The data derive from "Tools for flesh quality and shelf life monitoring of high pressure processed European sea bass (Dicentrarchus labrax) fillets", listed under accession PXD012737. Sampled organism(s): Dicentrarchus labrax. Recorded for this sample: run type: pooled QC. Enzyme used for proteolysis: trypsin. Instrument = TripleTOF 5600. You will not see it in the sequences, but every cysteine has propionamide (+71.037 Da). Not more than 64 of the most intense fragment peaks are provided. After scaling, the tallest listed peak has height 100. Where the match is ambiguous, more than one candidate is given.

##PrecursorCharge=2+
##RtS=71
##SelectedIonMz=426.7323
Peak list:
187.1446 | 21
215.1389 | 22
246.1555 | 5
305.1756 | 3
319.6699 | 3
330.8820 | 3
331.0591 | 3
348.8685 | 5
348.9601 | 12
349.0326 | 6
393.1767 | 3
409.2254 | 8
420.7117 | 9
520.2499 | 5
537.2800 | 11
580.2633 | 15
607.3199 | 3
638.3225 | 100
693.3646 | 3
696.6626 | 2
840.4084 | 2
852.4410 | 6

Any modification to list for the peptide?
The answer is no.

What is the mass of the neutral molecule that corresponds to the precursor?
851.450 Da, from (m/z − 1.00728) × 2.

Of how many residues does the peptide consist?
Length: 7 residues.

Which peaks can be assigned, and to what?
246.1555 y2
409.2254 y3
537.2800 y4
638.3225 y5
319.6699 y5²⁺
215.1389 b2
607.3199 b5
520.2499 y4-NH3
187.1446 a2
393.1767 internal-TQY

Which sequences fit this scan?
TITQYAR (95%)

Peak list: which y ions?
y2, y3, y4 and y5.